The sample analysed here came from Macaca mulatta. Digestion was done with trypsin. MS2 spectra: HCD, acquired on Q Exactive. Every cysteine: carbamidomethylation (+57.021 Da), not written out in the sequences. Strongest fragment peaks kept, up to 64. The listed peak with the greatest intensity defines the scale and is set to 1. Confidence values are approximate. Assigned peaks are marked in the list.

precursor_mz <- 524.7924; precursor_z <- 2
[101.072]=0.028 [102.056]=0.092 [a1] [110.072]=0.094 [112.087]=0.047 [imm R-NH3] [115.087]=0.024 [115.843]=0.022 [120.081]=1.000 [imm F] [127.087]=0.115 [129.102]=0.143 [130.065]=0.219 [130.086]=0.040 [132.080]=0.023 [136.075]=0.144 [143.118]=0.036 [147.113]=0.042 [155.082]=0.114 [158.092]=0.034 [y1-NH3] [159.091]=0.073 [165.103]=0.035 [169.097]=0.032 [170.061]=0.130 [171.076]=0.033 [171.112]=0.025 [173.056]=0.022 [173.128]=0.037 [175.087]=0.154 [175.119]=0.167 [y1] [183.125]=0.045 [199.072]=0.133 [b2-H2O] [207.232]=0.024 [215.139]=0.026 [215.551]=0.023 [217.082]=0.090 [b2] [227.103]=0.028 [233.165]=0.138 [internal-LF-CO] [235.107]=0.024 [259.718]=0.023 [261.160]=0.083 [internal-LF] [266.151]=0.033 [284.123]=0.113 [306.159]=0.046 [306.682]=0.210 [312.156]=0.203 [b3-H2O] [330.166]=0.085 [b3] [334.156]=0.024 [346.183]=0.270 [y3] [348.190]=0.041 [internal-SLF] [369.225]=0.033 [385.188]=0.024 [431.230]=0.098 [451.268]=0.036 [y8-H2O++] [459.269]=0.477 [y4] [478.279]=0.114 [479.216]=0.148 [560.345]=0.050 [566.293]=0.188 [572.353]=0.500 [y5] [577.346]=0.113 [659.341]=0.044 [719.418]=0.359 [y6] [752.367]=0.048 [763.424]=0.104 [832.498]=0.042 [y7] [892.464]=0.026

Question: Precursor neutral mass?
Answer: Applying (m/z − 1.00728) × 2 yields 1047.570 Da.

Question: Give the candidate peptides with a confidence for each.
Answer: ESLFLINGR
Match confidence: near certain
Competing matches: none

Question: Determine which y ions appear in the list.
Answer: y1, y3, y4, y5, y6 and y7.